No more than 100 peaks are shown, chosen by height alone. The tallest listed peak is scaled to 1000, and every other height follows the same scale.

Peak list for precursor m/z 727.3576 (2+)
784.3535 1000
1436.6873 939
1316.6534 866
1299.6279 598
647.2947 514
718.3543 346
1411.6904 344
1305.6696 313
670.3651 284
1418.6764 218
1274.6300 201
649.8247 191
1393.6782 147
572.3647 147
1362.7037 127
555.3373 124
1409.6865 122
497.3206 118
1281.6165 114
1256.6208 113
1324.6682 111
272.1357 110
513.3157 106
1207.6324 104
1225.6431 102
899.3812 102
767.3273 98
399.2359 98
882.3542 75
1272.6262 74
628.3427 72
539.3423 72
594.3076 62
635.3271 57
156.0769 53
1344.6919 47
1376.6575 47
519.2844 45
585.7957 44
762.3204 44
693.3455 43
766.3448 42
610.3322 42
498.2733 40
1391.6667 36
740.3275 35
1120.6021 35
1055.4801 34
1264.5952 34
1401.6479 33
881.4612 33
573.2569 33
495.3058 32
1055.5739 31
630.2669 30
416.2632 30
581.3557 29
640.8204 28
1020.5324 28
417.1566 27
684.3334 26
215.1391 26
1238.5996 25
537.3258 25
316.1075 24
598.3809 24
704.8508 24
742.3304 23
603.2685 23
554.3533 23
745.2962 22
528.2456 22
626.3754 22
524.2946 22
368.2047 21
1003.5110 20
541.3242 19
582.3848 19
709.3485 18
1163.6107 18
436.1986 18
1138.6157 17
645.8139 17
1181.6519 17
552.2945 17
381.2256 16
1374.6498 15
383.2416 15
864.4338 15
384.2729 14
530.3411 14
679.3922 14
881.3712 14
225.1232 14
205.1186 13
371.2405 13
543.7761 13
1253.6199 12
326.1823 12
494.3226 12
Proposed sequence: EIRRDPNRTC[Carbamidomethyl]H
Probability: 99%
Modified residues: carbamidomethylation on C10; Formula: C57H96N24O19S; Error: +0.2 ppm; Matched intensity: 32%; Bond coverage: 8 of 10; Species: Caenorhabditis elegans; Precursor neutral mass: 1452.701 Da
Fragment annotation:
ion	m/z
y1	156.0769
a2	215.1391
b2-H2O	225.1232
y2	316.1075
int(PNR)	368.2047
a3	371.2405
b3-H2O	381.2256
b3	399.2359
y3	417.1566
b8++	519.2844
y8++	528.2456
b4-H2O	537.3258
int(IRRD)	541.3242
b4	555.3373
y4	573.2569
b10-H2O++	640.8204
b10++	649.8247
b5	670.3651
precursor-H2O++	718.3543
y6-H2O	766.3448
y6-NH3	767.3273
y6	784.3535
b7-NH3	864.4338
y7-H2O	881.3712
b7	881.4612
y7-NH3	882.3542
y7	899.3812
b8-NH3	1020.5324
y8	1055.4801
b9-H2O	1120.6021
b9	1138.6157
b10-NH3	1281.6165
y10	1324.6682

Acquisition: The sample was taken from Caenorhabditis elegans. Conditions of this sample: strain: syp-4::ha(ie29); gfp::cosa-1(meIs8); genotype: HA-tagged SYP-4, GFP-tagged COSA-1; material: meiotic nuclei from germline; time: young adult (48 hours after L1); medium: peptone-enriched nematode growth medium with E. coli OP50; treatment: bait: anti-HA antibody (SYP-4::HA); extract: anti-HA immunoprecipitation, in-gel digestion. Protease used: chymotrypsin.